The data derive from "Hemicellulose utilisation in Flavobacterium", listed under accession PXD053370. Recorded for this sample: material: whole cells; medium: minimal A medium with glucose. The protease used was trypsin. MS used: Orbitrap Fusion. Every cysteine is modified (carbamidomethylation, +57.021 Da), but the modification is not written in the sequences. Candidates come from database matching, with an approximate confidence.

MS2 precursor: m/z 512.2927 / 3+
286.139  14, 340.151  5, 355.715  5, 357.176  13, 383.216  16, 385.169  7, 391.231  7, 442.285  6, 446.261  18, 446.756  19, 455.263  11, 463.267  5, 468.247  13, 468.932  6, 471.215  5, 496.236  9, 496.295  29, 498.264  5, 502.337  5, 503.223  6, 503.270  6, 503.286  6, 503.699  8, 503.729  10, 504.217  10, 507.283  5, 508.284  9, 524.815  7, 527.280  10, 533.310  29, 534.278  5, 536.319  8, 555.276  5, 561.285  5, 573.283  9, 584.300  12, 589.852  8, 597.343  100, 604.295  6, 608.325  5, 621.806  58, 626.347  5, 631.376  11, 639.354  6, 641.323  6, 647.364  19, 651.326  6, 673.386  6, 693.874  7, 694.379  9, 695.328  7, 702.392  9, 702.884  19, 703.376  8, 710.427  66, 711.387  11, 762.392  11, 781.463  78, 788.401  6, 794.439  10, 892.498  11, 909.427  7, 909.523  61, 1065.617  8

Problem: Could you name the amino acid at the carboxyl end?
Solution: Arginine, written R.

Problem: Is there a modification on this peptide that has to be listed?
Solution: No reportable modification.

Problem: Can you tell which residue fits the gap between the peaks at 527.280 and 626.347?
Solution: Between the peaks lies a gap of 99.067, matching valine (V), for which the residue mass is 99.068.

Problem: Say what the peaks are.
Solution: 286.14 (DIG internal); 340.15 (b3-NH3); 355.72 (y6++); 357.18 (b3); 383.22 (y3); 391.23 (y7++); 446.26 (y8-H2O++); 446.76 (y8-NH3++); 455.26 (y8++); 496.30 (y4); 527.28 (b5); 533.31 (y10++); 589.85 (y11++); 597.34 (y5); 626.35 (b6); 647.36 (y12++); 702.39 (y13-H2O++); 702.88 (y13-NH3++); 710.43 (y6); 711.39 (y13++); 781.46 (y7); 892.50 (y8-NH3); 909.52 (y8); 1065.62 (y10)

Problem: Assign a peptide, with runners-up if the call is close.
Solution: LQDIGVQALTIHAR (99%)